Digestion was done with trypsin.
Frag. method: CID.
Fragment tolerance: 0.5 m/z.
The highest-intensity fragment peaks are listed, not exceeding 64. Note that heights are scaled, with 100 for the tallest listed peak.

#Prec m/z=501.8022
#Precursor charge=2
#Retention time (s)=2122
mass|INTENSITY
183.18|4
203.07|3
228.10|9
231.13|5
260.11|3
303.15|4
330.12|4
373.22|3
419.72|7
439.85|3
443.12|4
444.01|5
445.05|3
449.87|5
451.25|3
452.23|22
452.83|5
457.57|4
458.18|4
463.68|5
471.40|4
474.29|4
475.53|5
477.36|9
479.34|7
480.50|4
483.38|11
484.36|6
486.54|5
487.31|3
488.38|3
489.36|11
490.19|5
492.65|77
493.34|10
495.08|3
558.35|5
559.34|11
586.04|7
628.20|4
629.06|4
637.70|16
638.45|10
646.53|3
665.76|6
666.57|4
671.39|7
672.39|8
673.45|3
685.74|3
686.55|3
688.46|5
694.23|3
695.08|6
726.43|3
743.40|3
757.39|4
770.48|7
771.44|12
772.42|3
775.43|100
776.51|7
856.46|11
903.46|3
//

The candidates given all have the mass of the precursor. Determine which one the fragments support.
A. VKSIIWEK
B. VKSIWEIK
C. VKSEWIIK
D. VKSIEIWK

C, i.e. VKSEWIIK.

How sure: 0.99
Peak assignments: {"y2": 260.11, "y3": 373.22, "y4": 559.34, "y5": 688.46, "y6": 775.43, "y7": 903.46, "y7 2+": 452.23, "b2": 228.10, "b6": 743.40, "b7": 856.46, "y5-NH3": 671.39, "y6-H2O": 757.39, "b6-NH3": 726.43, "parent-H2O 2+": 492.65, "y6 M+1": 776.51}